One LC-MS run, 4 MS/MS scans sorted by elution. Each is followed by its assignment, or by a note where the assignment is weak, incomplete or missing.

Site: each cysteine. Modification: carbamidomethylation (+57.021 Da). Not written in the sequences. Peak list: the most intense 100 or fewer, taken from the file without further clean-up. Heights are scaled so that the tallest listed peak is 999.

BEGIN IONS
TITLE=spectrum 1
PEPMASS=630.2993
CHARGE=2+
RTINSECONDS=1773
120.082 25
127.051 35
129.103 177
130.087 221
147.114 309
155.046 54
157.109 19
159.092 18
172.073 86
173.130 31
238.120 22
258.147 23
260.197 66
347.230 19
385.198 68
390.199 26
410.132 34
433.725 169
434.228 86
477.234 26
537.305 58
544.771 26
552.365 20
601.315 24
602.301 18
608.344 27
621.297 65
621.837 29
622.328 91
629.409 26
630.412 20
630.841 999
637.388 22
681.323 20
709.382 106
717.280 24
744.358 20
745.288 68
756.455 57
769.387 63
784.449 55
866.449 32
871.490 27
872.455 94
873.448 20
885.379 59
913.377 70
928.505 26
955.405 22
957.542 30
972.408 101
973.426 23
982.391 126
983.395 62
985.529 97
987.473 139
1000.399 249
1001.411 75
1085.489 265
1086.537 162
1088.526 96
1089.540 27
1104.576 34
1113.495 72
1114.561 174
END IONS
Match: unassigned
Measured neutral mass: 1258.584 Da

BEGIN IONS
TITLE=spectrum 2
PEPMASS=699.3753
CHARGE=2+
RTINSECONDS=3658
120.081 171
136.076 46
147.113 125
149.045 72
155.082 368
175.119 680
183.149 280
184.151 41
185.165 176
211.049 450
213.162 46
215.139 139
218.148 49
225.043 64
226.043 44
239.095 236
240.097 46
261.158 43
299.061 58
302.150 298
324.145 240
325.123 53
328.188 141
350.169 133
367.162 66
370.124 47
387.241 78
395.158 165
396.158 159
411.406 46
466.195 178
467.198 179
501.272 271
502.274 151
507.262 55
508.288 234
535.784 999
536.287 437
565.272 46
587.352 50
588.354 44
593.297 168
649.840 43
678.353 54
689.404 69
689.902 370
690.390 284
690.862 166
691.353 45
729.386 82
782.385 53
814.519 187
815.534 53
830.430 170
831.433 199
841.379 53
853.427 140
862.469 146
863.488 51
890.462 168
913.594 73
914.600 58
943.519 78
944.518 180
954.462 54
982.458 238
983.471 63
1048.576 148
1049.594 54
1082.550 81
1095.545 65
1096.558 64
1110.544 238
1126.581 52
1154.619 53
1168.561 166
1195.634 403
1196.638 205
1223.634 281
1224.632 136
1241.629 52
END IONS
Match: VLDVLQAEGYIR and a sodium ion in place of a proton (+21.982 Da), position not fixed by the fragments
Posterior probability: 0.90
Measured neutral mass: 1396.736 Da
Marked peaks: 175.119 = y1, 1195.634 = a11, 1223.634 = b11, 1110.544 = b10, 508.288 = y4, 1196.638 = a11 iso1, 185.165 = a2, 593.297 = y10^2+, 890.462 = b8, 690.862 = p-NH3^2+, 1168.561 = y10-NH3, 1048.576 = y9, 862.469 = a8, 1224.632 = b11 iso1, 350.169 = b3, 1082.550 = a10, 213.162 = b2, 136.076 = imm. Y, 649.840 = y11^2+

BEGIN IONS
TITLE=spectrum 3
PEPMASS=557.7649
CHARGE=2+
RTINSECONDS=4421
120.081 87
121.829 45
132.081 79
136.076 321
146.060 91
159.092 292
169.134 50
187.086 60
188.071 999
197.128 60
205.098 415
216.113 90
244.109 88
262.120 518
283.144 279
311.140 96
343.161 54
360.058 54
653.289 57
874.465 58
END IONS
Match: YFLDNVTGW
Posterior probability: 0.99
PTMs: none; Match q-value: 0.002; Measured neutral mass: 1113.515 Da
Marked peaks: 262.120 = y2, 205.098 = y1, 136.076 = imm. Y, 159.092 = imm. W, 283.144 = a2, 311.140 = b2, 244.109 = y2-H2O, 120.081 = imm. F, 187.086 = y1-H2O, 653.289 = b5, 343.161 = LDN internal

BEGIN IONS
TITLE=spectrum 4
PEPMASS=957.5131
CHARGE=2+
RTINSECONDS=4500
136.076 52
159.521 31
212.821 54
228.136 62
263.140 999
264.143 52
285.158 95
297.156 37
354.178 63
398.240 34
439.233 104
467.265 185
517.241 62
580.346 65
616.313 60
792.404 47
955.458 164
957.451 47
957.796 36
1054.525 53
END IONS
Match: NLGISIPQAAAPAANYVPF
Posterior probability: 0.60
Measured neutral mass: 1913.012 Da
Marked peaks: 263.140 = y2, 467.265 = b5-H2O, 439.233 = PQAAA internal, 285.158 = b3, 580.346 = b6-H2O, 354.178 = PAAN internal, 517.241 = PAANY internal, 228.136 = b2, 616.313 = PAANYV internal, 264.143 = y2 iso1, 136.076 = imm. Y, 297.156 = PQA internal, 398.240 = b4

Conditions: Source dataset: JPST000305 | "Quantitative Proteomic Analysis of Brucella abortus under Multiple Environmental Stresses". The material is from Brucella abortus. Sample details: strain: 104-M; material: cells. The protease here was trypsin. Recorded on Q Exactive.